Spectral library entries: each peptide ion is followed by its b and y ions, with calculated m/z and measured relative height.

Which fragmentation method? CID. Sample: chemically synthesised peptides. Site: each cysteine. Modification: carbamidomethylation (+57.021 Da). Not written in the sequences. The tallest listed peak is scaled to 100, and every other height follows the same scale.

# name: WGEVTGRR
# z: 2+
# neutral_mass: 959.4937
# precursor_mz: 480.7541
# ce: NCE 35
m/z        intensity  annotation
--------------------------------
472.22     100        b4
294.68     36         y5^2
387.71     26         y7^2
388.24     26         y3
786.39     26         b7
175.12     21         y1
373.15     19         b3
489.29     11         y4
244.11     11         b2
359.20     11         y6^2
588.36     9          y5
774.42     7          y7
245.15     4          y4^2
717.40     3          y6
573.27     1          b5
331.22     1          y2
630.29     1          b6
393.70     1          b7^2

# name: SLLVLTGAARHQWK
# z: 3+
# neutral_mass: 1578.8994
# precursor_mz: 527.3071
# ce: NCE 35
m/z        intensity  annotation
--------------------------------
690.40     100        y12^2
633.86     44         y11^2
584.32     34         y10^2
201.12     8          b2
314.21     7          b3
477.26     5          y8^2
413.23     4          y6^2
413.28     4          b4
627.41     1          b6
448.75     1          y7^2
560.34     1          b11^2
684.43     1          b7
746.94     1          y13^2
717.40     1          b13^2
598.31     1          y4
491.81     1          b10^2
333.19     1          y2
825.45     1          y6
826.50     1          b9
377.71     1          y5^2
755.47     1          b8
754.41     1          y5
953.51     1          y8
527.78     1          y9^2
1054.55    1          y9
896.48     1          y7
982.60     1          b10

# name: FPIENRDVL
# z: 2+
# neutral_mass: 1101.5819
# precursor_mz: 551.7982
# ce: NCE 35
m/z        intensity  annotation
--------------------------------
478.26     100        y8^2
858.47     52         y7
745.38     51         y6
486.25     51         b8^2
436.72     42         b7^2
487.26     26         b4
616.34     24         y5
245.13     14         b2
429.74     10         y7^2
955.52     9          y8
971.49     7          b8
872.43     6          b7
358.21     6          b3
502.30     3          y4
231.17     2          y2
757.40     2          b6
379.20     2          b6^2
601.30     1          b5
346.20     1          y3
373.20     1          y6^2
251.65     1          y4^2

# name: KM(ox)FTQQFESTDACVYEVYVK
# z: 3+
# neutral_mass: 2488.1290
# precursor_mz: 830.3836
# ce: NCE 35
m/z        intensity  annotation
--------------------------------
800.42     100        y6
1059.52    60         y8
715.82     45         b12^2
1130.56    36         y9
680.30     34         b11^2
637.36     33         y5
899.49     28         y7
1040.95    26         b17^2
780.37     26         b6
991.42     26         b16^2
1122.48    25         b18^2
409.24     21         y3
1056.48    21         b8
927.44     20         b7
530.26     19         y8^2
673.82     18         y11^2
652.31     18         b5
1245.58    18         y10
717.33     17         y12^2
508.31     17         y4
1181.02    14         y19^2
572.26     13         b9^2
983.45     13         y16^2
623.29     12         y10^2
845.37     11         b14^2
524.25     10         b4
1433.66    10         y12
926.90     10         b15^2
1143.51    10         b9
855.39     7          y14^2
450.25     7          y7^2
919.42     7          y15^2
464.22     6          b7^2
1430.63    6          b12
390.69     6          b6^2
400.71     5          y6^2
565.78     5          y9^2
1244.56    5          b10
1359.59    5          b11
423.21     3          b3
1346.63    3          y11
319.18     2          y5^2
1562.70    2          y13
1107.51    2          y18^2
246.18     2          y2
276.14     1          b2
1852.79    1          b15

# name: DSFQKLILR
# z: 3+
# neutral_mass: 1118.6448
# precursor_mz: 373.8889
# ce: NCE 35
m/z        intensity  annotation
--------------------------------
459.30     100        y7^2
288.20     47         y2
401.29     38         y3
502.82     23         y8^2
175.12     20         y1
360.19     17         b6^2
416.73     16         b7^2
203.07     15         b2
201.15     14         y3^2
385.77     14         y6^2
719.37     9          b6
321.74     9          y5^2
514.37     6          y4
303.65     6          b5^2
478.19     5          b4
257.69     5          y4^2
606.29     5          b5
350.13     4          b3
473.27     3          b8^2
144.61     1          y2^2
642.47     1          y5
832.46     1          b7

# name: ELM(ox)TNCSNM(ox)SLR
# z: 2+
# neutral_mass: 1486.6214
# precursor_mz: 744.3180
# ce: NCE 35
m/z        intensity  annotation
--------------------------------
883.38     100        y7
623.25     75         y10^2
1098.47    69         y9
723.35     67         y6
997.42     49         y8
375.24     34         y3
636.31     32         y5
522.27     26         y4
1313.52    11         b11
605.26     11         b5
288.20     10         y2
765.29     8          b6
1113.40    7          b9
390.17     6          b3
549.74     5          y9^2
679.80     4          y11^2
852.32     3          b7
1245.50    3          y10
966.37     3          b8
1200.43    3          b10
491.22     2          b4
499.21     1          y8^2
362.18     1          y6^2
243.13     1          b2
442.19     1          y7^2
1358.59    1          y11

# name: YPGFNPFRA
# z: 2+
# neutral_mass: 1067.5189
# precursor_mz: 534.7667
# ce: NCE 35
m/z        intensity  annotation
--------------------------------
453.24     100        y8^2
490.24     42         b8^2
490.28     42         y4
808.41     31         y7
604.32     25         y5
579.26     7          b5
465.21     6          b4
751.39     6          y6
261.12     5          b2
905.46     4          y8
318.14     3          b3
246.16     1          y2
393.22     1          y3
823.38     1          b7
676.31     1          b6
404.71     1          y7^2
376.20     1          y6^2
979.48     1          b8

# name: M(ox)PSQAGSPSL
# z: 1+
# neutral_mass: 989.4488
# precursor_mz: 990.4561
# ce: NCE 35
m/z        intensity  annotation
--------------------------------
675.28     100        b7
531.22     40         b5
531.28     40         y6
746.37     38         y8
659.34     33         y7
316.19     20         y3
859.36     19         b9
460.19     16         b4
460.24     16         y5
588.24     15         b6
843.42     5          y9
772.33     4          b8
403.22     4          y4
332.13     1          b3

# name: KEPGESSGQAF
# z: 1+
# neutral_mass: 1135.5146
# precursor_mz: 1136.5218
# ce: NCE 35
m/z        intensity  annotation
--------------------------------
879.38     100        y9
971.44     18         b10
900.41     12         b9
541.26     5          b5
1008.43    4          y10
628.29     3          b6
715.33     3          b7
772.35     3          b8
596.27     2          y6
509.24     1          y5
782.33     1          y8
422.20     1          y4
725.31     1          y7
355.20     1          b3
412.22     1          b4
365.18     1          y3